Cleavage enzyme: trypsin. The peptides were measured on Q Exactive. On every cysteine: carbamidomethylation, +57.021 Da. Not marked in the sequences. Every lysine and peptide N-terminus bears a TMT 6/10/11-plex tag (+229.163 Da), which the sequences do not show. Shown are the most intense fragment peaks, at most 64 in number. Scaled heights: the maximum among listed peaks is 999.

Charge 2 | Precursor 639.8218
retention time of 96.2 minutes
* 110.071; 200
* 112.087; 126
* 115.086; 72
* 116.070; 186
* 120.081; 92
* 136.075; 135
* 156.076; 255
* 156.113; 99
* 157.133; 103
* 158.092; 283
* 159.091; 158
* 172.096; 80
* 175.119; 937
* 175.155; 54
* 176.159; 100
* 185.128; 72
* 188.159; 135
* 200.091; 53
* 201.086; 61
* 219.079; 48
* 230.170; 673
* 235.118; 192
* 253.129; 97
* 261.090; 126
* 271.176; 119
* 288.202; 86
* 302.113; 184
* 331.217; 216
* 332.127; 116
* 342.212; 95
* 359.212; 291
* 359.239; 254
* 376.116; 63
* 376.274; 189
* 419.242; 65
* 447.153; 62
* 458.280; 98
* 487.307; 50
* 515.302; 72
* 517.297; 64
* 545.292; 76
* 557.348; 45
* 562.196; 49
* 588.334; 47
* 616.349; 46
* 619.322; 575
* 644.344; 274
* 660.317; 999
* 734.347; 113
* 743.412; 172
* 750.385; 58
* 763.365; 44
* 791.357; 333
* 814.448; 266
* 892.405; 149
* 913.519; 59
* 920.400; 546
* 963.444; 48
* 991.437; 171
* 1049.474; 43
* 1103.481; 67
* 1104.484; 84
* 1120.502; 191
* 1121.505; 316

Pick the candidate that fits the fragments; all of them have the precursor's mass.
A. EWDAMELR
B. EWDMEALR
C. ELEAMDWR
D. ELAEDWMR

Select B (EWDMEALR). Matched b and y ion counts: 8 for A, 11 for B, 2 for C and 2 for D.

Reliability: 99%
Ions assigned: 660.32: b3+ | 175.12: y1+ | 230.17: tag ion | 619.32: y5+ | 920.40: b5+ | 791.36: b4+ | 359.21: b1+ | 158.09: y1-NH3+ | 359.24: y3+ | 331.22: a1+ | 302.11: int(WD) | 991.44: b6+ | 159.09: immonium W | 892.41: a5+ | 112.09: immonium R-NH3 | 261.09: int(ME) | 271.18: y2-NH3+ | 332.13: int(MEA) | 734.35: y6+ | 157.13: int(AL-CO) | 342.21: y3-NH3+ | 288.20: y2+ | 545.29: b2+ | 185.13: int(AL) | 517.30: a2+ | 376.12: int(DME) | 447.15: int(DMEA) | 201.09: int(EA) | 562.20: int(WDME) | 963.44: a6+ | 763.37: a4+